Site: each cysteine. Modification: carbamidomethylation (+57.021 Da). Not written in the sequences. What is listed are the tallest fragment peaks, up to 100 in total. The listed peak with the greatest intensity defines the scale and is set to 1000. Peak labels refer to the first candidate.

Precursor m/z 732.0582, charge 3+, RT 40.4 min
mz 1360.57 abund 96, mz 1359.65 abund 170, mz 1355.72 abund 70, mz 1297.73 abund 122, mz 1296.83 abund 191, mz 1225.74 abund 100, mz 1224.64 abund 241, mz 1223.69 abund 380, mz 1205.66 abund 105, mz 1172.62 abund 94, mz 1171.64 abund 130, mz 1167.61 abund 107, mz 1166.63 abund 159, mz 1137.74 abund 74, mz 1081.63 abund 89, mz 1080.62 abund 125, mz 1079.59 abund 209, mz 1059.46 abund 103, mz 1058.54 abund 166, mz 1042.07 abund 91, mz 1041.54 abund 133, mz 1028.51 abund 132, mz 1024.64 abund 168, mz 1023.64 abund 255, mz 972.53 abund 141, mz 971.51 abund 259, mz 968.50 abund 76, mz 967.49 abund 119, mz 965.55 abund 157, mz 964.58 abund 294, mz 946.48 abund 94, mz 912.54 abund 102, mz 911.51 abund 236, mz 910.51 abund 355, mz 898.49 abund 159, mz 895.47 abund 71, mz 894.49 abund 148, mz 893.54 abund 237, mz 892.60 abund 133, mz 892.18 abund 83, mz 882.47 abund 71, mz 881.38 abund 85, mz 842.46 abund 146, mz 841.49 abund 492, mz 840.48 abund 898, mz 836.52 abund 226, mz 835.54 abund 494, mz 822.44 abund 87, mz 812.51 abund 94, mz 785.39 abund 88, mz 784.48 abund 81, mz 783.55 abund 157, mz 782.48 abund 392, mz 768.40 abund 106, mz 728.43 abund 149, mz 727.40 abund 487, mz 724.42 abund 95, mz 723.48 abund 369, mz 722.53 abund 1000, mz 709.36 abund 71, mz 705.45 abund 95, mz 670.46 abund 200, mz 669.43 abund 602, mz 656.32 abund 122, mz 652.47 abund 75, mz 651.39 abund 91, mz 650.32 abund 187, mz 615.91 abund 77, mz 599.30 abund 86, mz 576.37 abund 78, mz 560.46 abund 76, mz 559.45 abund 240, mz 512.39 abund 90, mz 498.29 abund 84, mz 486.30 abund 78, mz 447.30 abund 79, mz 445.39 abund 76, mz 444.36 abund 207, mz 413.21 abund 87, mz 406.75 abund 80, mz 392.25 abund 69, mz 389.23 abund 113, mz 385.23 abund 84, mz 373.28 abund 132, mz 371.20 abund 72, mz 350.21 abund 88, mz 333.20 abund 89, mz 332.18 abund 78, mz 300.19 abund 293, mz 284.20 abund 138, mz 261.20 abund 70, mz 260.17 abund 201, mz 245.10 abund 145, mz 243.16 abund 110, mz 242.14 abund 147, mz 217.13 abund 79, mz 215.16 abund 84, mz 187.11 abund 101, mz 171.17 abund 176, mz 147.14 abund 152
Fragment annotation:
147.14 → y1
284.20 → y2
669.43 → y6
782.48 → y7
910.51 → y8
1023.64 → y9
512.39 → y9++
1296.83 → y11
705.45 → y12++
171.17 → b2
300.19 → b3
413.21 → b4
656.32 → b6
785.39 → b7
898.49 → b8
1058.54 → b9
1171.64 → b10
893.54 → y8-NH3
768.40 → b7-NH3
385.23 → a4
1041.54 → y18++ or b9-NH3
670.46 → y6 M+1
783.55 → y7 M+1
894.49 → y8-NH3 M+1
911.51 → y8 M+1
1059.46 → b9 M+1
1172.62 → b10 M+1
1297.73 → y11 M+1
ID: LGELENEICIIQIGTNIHK (prob. 99%)
Elemental formula: C95H160N26O31S
Calculated monoisotopic mass: 2193.1464 Da
Precursor error: +2.9 ppm
Share of listed intensity explained: 30%
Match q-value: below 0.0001
Protein match: FeS assembly protein SufD (Nmar_0496, A9A1A6)
Residues: 81-99
Precursor neutral mass: 2193.153 Da
Residues the ladder does not order: L1-G2, E5-N6, G14-I17

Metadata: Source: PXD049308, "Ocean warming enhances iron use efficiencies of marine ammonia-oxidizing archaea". Sample organism: Nitrosopumilus maritimus SCM1. Experimental condition: strain: SCM1; material: whole cells; medium: trace metal clean medium with 1 mM ammonia. Proteins were subjected to digestion with trypsin. Measured on Orbitrap Fusion. The fragment scans are low resolution (about ±0.5 m/z).